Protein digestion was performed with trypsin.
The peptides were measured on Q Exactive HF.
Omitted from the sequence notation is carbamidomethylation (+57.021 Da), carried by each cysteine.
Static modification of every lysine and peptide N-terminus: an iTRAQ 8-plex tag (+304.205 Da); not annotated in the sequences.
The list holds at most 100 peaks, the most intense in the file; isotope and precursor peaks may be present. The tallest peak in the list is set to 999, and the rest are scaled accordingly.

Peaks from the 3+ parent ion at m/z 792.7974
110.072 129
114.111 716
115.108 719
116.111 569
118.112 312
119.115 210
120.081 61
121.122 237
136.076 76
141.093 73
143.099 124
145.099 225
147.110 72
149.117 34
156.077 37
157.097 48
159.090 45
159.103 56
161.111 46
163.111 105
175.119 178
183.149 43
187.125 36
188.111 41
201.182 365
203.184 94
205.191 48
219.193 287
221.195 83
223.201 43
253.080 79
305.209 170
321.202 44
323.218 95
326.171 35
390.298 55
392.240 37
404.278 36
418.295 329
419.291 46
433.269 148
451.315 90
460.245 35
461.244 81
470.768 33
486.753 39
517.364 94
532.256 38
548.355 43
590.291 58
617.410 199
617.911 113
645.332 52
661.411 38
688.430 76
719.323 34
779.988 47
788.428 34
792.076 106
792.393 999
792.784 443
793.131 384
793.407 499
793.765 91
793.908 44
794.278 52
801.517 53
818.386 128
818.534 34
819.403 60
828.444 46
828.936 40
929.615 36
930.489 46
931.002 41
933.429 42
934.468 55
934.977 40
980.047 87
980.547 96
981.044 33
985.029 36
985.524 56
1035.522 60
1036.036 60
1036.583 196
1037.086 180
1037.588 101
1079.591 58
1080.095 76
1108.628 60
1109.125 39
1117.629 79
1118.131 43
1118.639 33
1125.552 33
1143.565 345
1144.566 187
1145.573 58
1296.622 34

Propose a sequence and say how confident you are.
IVGNLKPLDVEEGSAAR
ID confidence: 0.99

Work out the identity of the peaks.
114.11 is reporter ion, 115.11 is reporter ion, 116.11 is reporter ion, 118.11 is reporter ion, 119.12 is reporter ion, 121.12 is reporter ion, 159.10 is y3^2, 175.12 is y1, 326.17 is int. PLD, 390.30 is a1, 418.30 is b1, 461.24 is y5, 517.36 is b2, 590.29 is y6, 617.41 is b6^2, 617.91 is b6^2+i, 688.43 is b4, 719.32 is y7, 779.99 is b9^2, 788.43 is y12^2, 801.52 is b5, 818.39 is y8, 933.43 is y9, 980.05 is y16^2, 980.55 is y16^2+i, 981.04 is y16^2+2i, 1125.55 is y11-H2O, 1143.57 is y11, 1144.57 is y11+i, 1145.57 is y11+2i

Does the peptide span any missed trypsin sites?
Count: 0.

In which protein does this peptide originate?
Putative myosin light chain kinase (C7M84_025589, A0A3R7MMZ5), residues 560 to 576.

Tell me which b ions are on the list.
b1, b2, b4, b5, b6 and b9.

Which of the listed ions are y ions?
y1, y3, y5, y6, y7, y8, y9, y11, y12 and y16.